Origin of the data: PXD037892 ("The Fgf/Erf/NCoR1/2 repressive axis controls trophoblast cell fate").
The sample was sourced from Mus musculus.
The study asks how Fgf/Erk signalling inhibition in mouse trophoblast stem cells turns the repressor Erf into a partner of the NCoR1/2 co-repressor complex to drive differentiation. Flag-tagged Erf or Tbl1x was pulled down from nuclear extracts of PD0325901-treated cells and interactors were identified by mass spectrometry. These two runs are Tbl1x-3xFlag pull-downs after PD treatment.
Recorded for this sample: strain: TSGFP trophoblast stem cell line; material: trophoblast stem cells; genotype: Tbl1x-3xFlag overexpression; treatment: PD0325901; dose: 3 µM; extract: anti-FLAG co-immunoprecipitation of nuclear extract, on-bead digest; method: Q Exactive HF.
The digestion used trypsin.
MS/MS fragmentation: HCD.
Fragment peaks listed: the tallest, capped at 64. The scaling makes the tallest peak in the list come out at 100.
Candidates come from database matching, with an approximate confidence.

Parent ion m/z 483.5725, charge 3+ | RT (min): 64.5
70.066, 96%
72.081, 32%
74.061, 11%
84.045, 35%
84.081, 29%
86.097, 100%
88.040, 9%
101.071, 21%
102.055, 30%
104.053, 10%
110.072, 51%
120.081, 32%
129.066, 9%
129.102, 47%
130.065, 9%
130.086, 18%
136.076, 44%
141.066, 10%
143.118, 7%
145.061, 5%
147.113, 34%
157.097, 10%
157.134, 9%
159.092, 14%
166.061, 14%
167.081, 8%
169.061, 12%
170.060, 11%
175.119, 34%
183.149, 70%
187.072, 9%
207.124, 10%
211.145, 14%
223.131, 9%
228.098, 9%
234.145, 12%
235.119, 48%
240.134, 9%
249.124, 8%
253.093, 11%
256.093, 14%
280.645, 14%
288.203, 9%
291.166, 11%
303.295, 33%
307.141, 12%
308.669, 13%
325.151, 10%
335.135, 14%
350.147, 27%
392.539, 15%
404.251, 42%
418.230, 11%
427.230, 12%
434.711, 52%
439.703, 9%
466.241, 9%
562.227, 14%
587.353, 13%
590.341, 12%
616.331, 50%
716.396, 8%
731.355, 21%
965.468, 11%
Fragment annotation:
m/z 147.113: y(1)
m/z 74.061: y(1)^2
m/z 234.145: y(2)
m/z 291.166: y(3)
m/z 404.251: y(4)
m/z 616.331: y(6)
m/z 308.669: y(6)^2
m/z 731.355: y(7)
m/z 434.711: y(8)^2
m/z 965.468: y(9)
m/z 392.539: y(11)^3
m/z 187.072: b(2)
m/z 129.102: y(1)-H2O
m/z 130.086: y(1)-NH3
m/z 169.061: b(2)-H2O
m/z 256.093: b(3)-H2O
m/z 102.055: a(1)
m/z 145.061: int. GS
m/z 183.149: int. PI-CO
m/z 207.124: int. PH-CO
m/z 211.145: int. PI
m/z 235.119: int. PH
m/z 253.093: int. HD
m/z 350.147: int. PHD
m/z 562.227: int. PHDPD
m/z 70.066: immonium P
m/z 84.045: immonium E-H2O
m/z 84.081: immonium K-NH3
m/z 86.097: immonium L/I
m/z 88.040: immonium D
m/z 110.072: immonium H
Best match: EGSPIPHDPDLGSK - 99%
Modified residues: none | Theoretical neutral mass: 1447.6943 Da | Explained intensity: 66% | Bonds covered: 10 of 13 | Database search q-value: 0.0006 | Protein: Forkhead box protein K1 (Foxk1, P42128) | Organism: Mus musculus